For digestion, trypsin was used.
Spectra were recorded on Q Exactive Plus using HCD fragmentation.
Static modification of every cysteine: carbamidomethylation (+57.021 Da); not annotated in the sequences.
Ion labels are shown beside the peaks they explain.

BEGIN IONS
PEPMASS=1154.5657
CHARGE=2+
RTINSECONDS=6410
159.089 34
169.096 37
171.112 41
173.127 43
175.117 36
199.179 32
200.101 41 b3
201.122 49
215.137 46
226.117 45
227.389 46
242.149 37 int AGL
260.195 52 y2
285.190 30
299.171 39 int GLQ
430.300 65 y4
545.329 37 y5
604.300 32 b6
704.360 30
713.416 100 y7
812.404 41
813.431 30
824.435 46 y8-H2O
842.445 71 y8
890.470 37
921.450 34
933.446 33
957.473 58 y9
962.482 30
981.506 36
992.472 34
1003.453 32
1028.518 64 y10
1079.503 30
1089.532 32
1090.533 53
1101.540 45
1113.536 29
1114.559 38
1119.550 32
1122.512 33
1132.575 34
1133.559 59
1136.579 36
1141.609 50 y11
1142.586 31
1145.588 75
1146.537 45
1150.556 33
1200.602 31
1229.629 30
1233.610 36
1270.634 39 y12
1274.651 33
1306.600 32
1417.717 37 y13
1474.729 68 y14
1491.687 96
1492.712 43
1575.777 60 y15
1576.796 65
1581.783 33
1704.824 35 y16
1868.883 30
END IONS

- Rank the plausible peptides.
  AAGLQYETGFEIADEPADGIIK
How sure: very high, 99%

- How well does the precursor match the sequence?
  Computed m/z 1154.5708, giving -4.4 ppm error.

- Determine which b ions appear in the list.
  b3 and b6.